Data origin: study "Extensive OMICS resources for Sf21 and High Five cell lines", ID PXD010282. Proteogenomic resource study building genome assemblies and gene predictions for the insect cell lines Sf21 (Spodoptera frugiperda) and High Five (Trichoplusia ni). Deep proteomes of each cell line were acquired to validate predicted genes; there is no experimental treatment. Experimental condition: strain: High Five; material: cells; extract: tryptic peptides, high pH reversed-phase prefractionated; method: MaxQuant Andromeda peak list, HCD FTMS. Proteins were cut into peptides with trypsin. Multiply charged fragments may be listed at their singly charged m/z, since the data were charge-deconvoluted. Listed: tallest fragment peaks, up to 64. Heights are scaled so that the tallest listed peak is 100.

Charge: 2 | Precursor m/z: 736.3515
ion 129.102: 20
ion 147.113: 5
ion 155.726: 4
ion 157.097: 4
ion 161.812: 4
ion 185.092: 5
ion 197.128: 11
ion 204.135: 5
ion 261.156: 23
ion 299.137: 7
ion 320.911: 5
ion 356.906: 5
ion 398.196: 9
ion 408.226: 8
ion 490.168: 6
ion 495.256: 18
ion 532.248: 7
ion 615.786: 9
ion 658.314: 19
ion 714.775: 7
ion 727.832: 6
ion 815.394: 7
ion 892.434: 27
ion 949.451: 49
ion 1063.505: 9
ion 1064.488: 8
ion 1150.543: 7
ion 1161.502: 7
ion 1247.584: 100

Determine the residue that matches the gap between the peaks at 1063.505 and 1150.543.
The peaks are 87.038 apart, matching serine (S) with residue mass 87.032.

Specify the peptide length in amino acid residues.
A total of 14 residues.

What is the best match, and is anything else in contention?
(pyro)-QLPSNGPHYSFGGK, 0.99

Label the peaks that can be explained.
y1 +K 147.113; y2 +G 204.135; y3 +G 261.156; y4 +F 408.226; y5 +S 495.256; y6 +Y 658.314; y7 2+ +H 398.196; y8 +P 892.434; y9 +G 949.451; y10 +N 1063.505; y10 2+ 532.248; y11 +S 1150.543; y12 +P 1247.584; b10 1064.488; y1-H2O 129.102; y12-NH3 2+ 615.786; a2 197.128; p-NH3 2+ 727.832; int(PS-CO) 157.097; int(PS) 185.092; int(PSN) 299.137

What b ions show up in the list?
b10.

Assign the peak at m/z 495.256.
For m/z 495.256, the assignment is y5: the last 5 residues (SFGGK), charge 1+.

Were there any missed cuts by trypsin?
Count: 0.

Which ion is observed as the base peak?
The signal at m/z 1247.584 is annotated y12: the last 12 residues (PSNGPHYSFGGK), charge 1+.